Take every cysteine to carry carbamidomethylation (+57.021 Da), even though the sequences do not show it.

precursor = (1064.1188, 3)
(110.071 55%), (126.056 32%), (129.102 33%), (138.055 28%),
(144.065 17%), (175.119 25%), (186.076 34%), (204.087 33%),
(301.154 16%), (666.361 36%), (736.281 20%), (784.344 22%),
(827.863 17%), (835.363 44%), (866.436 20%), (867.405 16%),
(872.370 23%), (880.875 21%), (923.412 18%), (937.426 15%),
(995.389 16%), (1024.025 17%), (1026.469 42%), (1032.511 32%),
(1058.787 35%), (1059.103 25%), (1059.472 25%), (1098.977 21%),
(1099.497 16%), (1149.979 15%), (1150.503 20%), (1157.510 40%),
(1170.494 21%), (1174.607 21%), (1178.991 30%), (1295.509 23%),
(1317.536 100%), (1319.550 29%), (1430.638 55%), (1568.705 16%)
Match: KGN[Deamidated]CSSTVCGQDLQSHLCMCAEGYALSR [0.85]; else KGNCSSTVCGQ[Deamidated]DLQSHLCMCAEGYALSR [0.05]
The peaks do not settle the modification site.
Mods: deamidation on N3; Molecular formula: C126H204N40O47S5; Calculated mass: 3189.3406 Da; Matched intensity: 52%; Bonds covered: 14 of 27; Protein match: Pro-epidermal growth factor (EGF, P01133); Residues the ladder does not order: K1-N3, C4-T7, G10-D12, L13-Q14, A21-E22, G23-S27
Ions assigned (top candidate): 1317.54 [y11+], 110.07 [imm(H)], 1430.64 [y12+], 835.36 [b8+], 1026.47 [y9+], 1157.51 [y10+], 666.36 [y6+], 175.12 [y1+], 1295.51 [b12+], 872.37 [b16-NH3++], 784.34 [y13++], 880.88 [b16++], 736.28 [b7+], 866.44 [y8+], 827.86 [y14++], 301.15 [b3+], 995.39 [b9+], 937.43 [b17++]

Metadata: Sample organism: Homo sapiens. Experimental condition: material: urine; method: Orbitrap Exploris 480, FAIMS 3 compensation voltages, 180 min gradient. The peptides come from proteins digested with trypsin. Fragmentation | HCD.